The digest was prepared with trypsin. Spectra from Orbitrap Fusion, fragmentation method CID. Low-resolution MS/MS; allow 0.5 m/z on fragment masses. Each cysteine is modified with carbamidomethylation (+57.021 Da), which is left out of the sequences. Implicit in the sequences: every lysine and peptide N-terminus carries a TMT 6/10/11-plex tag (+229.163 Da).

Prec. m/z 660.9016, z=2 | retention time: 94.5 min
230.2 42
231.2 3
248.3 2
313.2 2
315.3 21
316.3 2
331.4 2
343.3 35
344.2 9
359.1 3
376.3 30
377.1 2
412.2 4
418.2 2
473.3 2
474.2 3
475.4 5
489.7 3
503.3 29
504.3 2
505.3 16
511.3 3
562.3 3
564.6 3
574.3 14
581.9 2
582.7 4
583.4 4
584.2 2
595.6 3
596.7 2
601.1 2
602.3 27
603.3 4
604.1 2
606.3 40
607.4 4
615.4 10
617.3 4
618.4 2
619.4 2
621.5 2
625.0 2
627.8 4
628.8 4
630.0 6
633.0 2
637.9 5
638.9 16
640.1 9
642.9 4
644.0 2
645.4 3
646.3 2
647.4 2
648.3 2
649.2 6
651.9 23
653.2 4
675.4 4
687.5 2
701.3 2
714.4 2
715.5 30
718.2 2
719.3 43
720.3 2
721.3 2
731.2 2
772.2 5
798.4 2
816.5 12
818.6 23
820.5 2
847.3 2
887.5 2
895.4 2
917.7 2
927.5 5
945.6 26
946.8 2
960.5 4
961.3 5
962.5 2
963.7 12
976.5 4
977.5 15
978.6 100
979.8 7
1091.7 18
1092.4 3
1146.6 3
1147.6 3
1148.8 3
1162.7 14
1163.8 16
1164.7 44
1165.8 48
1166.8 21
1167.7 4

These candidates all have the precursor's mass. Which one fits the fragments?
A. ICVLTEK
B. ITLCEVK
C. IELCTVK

The answer is A.

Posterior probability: 0.99
Fragment annotation: 978.6: y6+ | 719.3: y4+ | 606.3: y3+ | 343.3: b1+ | 715.5: b4+ | 376.3: y1+ | 503.3: b2+ | 602.3: b3+ | 945.6: b6+ | 818.6: y5+ | 651.9: precursor-H2O++ | 315.3: a1+ | 505.3: y2+ | 574.3: a3+ | 816.5: b5+ | 927.5: b6-H2O+ | 475.4: a2+ | 607.4: y3+ M+1 | 603.3: b3+ M+1 | 504.3: b2+ M+1 | 720.3: y4+ M+1 | 687.5: a4+ | 946.8: b6+ M+1